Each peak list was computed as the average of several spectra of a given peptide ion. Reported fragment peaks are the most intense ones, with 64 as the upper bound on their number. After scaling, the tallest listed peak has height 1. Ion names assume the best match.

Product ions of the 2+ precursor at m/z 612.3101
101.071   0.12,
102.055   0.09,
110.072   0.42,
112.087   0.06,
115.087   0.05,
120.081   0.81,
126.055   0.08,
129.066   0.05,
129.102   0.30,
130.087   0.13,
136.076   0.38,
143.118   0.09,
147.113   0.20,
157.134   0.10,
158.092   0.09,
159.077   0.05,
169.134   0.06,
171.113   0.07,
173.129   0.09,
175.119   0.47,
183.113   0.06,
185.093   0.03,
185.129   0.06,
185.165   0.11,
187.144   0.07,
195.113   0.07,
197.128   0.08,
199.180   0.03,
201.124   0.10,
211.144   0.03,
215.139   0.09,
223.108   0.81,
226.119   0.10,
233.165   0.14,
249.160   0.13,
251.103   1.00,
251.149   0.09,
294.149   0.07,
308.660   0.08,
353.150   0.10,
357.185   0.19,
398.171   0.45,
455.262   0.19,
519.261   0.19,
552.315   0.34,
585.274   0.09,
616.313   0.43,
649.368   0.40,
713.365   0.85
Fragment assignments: 101.071 [imm(Q)]; 120.081 [imm(F)]; 129.102 [y1-H2O]; 130.087 [y1-NH3]; 136.076 [imm(Y)]; 147.113 [y1]; 195.113 [internal PP]; 211.144 [internal IP]; 223.108 [a2]; 226.119 [internal PQ]; 251.103 [b2]; 294.149 [y2]; 308.660 [y5++]; 357.185 [y6++]; 398.171 [b3]; 455.262 [y4-CH4SO]; 519.261 [y4]; 552.315 [y5-CH4SO]; 616.313 [y5]; 649.368 [y6-CH4SO]; 713.365 [y6]
Candidate: SYFIPPPQM(ox)K (prob. 0.99)
Mods: oxidation on M9; Elemental formula: C58H86N12O15S; Monoisotopic mass: 1222.6056 Da; Bond coverage: 7 of 9; Source protein: Exoribonuclease 2 (rnb, P30850); Order not shown by the fragments: S1-Y2, P7-Q8

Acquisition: The sample was prepared from Escherichia coli. The fragments were produced by HCD.